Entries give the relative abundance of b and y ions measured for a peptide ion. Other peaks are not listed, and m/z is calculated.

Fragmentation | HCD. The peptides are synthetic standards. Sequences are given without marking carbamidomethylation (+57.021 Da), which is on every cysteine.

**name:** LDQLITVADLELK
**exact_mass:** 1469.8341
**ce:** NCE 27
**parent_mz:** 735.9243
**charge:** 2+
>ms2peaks
Masse 147.1128, Int. 30 "y1"
Masse 229.1183, Int. 90 "b2"
Masse 260.1969, Int. 60 "y2"
Masse 357.1768, Int. 739 "b3"
Masse 389.2395, Int. 40 "y3"
Masse 470.2609, Int. 470 "b4"
Masse 502.3235, Int. 60 "y4"
Masse 583.3450, Int. 130 "b5"
Masse 617.3505, Int. 100 "y5"
Masse 621.8688, Int. 40 "y11^2"
Masse 684.3926, Int. 40 "b6"
Masse 688.3876, Int. 310 "y6"
Masse 783.4611, Int. 10 "b7"
Masse 787.4560, Int. 220 "y7"
Masse 888.5037, Int. 999 "y8"
Masse 1001.5878, Int. 599 "y9"
Masse 1114.6718, Int. 190 "y10"
Masse 1242.7303, Int. 30 "y11"
Masse 1357.7573, Int. 20 "y12"

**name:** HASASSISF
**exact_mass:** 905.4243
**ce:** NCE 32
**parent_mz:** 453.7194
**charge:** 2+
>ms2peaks
Masse 166.0863, Int. 999 "y1"
Masse 209.1033, Int. 320 "b2"
Masse 253.1183, Int. 679 "y2"
Masse 296.1353, Int. 80 "b3"
Masse 367.1725, Int. 90 "b4"
Masse 371.1799, Int. 50 "b8^2"
Masse 454.2045, Int. 170 "b5"
Masse 541.2365, Int. 430 "b6"
Masse 654.3206, Int. 130 "b7"
Masse 741.3526, Int. 60 "b8"

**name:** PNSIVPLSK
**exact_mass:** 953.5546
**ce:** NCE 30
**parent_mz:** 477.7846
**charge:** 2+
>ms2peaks
Masse 147.1128, Int. 220 "y1"
Masse 212.1030, Int. 410 "b2"
Masse 234.1448, Int. 240 "y2"
Masse 272.1787, Int. 10 "y5^2"
Masse 299.1350, Int. 120 "b3"
Masse 347.2289, Int. 50 "y3"
Masse 412.2191, Int. 70 "b4"
Masse 444.2816, Int. 999 "y4"
Masse 511.2875, Int. 90 "b5"
Masse 543.3501, Int. 360 "y5"
Masse 656.4341, Int. 90 "y6"
Masse 743.4662, Int. 380 "y7"
Masse 857.5091, Int. 360 "y8"

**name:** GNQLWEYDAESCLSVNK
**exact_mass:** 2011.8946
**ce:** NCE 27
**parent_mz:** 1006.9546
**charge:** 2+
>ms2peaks
Masse 172.0717, Int. 40 "b2"
Masse 261.1557, Int. 70 "y2"
Masse 300.1302, Int. 280 "b3"
Masse 360.2242, Int. 30 "y3"
Masse 413.2143, Int. 130 "b4"
Masse 447.2562, Int. 90 "y4"
Masse 560.3402, Int. 50 "y5"
Masse 599.2936, Int. 80 "b5"
Masse 728.3362, Int. 40 "b6"
Masse 807.4029, Int. 80 "y7"
Masse 891.3995, Int. 40 "b7"
Masse 936.4455, Int. 60 "y8"
Masse 1007.4826, Int. 999 "y9"
Masse 1122.5095, Int. 140 "y10"
Masse 1285.5729, Int. 310 "y11"
Masse 1414.6155, Int. 270 "y12"
Masse 1600.6948, Int. 240 "y13"
Masse 1713.7788, Int. 50 "y14"

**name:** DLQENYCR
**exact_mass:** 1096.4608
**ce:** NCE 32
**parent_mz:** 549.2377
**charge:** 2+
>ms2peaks
Masse 175.1190, Int. 190 "y1"
Masse 229.1183, Int. 270 "b2"
Masse 306.6316, Int. 30 "y4^2"
Masse 335.1496, Int. 240 "y2"
Masse 357.1768, Int. 80 "b3"
Masse 435.1822, Int. 30 "y6^2"
Masse 486.2195, Int. 30 "b4"
Masse 498.2129, Int. 260 "y3"
Masse 612.2559, Int. 539 "y4"
Masse 741.2985, Int. 999 "y5"
Masse 869.3571, Int. 769 "y6"